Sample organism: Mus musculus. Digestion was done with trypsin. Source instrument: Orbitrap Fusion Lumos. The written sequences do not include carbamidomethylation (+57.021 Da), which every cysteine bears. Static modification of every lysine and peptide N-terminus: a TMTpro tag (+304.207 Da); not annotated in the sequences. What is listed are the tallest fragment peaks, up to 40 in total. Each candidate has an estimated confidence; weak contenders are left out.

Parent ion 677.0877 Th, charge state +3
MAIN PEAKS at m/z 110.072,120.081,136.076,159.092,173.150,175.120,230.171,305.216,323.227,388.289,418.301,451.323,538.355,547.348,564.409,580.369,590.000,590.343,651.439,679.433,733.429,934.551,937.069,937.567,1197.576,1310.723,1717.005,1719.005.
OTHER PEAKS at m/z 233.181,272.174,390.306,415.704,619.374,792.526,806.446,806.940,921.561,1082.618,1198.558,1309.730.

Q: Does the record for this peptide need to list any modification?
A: Modifications to report: none.

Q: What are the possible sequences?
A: IEKEELDLK 99%

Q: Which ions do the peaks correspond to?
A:
305.22: whole tag
390.31: a1
418.30: b1
451.32: y1
547.35: b2
564.41: y2
619.37: b5++
679.43: y3
733.43: b7++
792.53: y4
921.56: y5

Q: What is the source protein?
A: NudC domain-containing protein 1 (Nudcd1, Q6PIP5), residues 185 to 193.

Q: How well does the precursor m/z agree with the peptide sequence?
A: Compared with the calculated m/z (677.0836), the error amounts to +6.1 ppm.